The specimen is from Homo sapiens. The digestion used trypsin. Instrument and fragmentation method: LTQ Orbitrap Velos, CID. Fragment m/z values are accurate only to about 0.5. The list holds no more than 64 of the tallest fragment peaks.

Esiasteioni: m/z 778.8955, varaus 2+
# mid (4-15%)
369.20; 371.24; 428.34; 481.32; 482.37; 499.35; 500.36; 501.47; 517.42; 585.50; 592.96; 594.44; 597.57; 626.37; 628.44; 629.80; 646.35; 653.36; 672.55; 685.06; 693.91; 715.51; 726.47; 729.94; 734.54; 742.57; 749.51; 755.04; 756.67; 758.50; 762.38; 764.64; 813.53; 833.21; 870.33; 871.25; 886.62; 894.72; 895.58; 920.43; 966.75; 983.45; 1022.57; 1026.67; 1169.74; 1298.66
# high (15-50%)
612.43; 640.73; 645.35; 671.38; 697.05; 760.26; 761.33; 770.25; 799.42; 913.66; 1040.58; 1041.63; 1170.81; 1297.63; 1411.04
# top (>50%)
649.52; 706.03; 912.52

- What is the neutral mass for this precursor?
  1555.776 Da, calculated as (m/z − 1.00728) × 2.

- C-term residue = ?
  Q, that is, glutamine.

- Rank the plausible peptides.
  VAQEKDQLQEQLQ (confidence 99%)

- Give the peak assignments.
  * 371.24 = y3-NH3
* 428.34 = b4
* 499.35 = y4-H2O
* 517.42 = y4
* 585.50 = b10++
* 628.44 = y5-NH3
* 629.80 = y10++
* 645.35 = y5
* 646.35 = y5 M+1
* 649.52 = b11++
* 653.36 = b6-H2O
* 671.38 = b6
* 672.55 = b6 M+1
* 685.06 = y11-H2O++
* 693.91 = y11++
* 706.03 = b12++
* 758.50 = y6
* 770.25 = p-H2O++
* 799.42 = b7
* 886.62 = y7
* 895.58 = b8-NH3
* 912.52 = b8
* 913.66 = b8 M+1
* 1022.57 = b9-H2O
* 1040.58 = b9
* 1041.63 = b9 M+1
* 1169.74 = b10
* 1297.63 = b11
* 1298.66 = b11 M+1